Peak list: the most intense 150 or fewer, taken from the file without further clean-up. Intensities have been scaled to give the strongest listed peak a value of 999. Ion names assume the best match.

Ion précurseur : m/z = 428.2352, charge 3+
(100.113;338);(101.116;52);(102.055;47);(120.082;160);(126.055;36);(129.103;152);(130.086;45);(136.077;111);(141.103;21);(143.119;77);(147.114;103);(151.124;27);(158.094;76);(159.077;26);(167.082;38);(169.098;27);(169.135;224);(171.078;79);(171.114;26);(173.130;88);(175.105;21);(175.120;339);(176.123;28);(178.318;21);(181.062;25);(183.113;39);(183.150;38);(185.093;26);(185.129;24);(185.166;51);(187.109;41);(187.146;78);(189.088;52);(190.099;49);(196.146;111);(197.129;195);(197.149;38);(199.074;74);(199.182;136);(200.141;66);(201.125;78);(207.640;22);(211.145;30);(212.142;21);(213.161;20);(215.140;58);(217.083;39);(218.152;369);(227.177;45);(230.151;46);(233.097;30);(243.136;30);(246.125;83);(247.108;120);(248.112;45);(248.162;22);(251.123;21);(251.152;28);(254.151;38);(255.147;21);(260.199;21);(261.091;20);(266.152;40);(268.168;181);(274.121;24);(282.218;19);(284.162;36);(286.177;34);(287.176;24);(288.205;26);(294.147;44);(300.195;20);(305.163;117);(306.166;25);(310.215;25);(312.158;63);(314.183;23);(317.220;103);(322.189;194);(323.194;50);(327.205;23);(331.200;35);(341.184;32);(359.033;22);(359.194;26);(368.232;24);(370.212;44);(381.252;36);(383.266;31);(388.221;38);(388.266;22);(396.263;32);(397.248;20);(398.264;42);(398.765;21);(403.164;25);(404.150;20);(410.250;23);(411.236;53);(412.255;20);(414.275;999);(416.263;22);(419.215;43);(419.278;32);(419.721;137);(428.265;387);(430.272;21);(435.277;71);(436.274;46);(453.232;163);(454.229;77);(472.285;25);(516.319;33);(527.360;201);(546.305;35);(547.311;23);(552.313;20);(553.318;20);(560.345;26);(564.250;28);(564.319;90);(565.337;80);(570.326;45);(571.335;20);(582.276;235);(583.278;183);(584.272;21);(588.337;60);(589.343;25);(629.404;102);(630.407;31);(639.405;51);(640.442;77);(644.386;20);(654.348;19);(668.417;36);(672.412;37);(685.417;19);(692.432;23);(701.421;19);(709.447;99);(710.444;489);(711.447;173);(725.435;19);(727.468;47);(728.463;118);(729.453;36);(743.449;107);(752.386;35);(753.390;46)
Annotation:
imm E	102.055
imm F	120.082
y1-17	158.094
y1	175.120
y1 isotope	176.123
b2-18	212.142
b2	230.151
y2-17	305.163
y2-17 isotope	306.166
y2	322.189
y2 isotope	323.194
b3	331.200
b4-18	412.255
b4	430.272
y3	453.232
a6	560.345
b6-18	570.326
b6-18 isotope	571.335
y4	582.276
y4 isotope	583.278
b6	588.337
b6 isotope	589.343
b7	701.421
y6	752.386
What it could be:
1. KTTVTGIEMFR (99%)
Chemical formula: C56H95N15O17S
Explained intensity: 18%
Bonds covered: 9 of 10
Order not shown by the fragments: K1-T2

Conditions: Digestion: trypsin. Fragmentation was carried out by HCD, with Orbitrap Fusion Lumos as the instrument.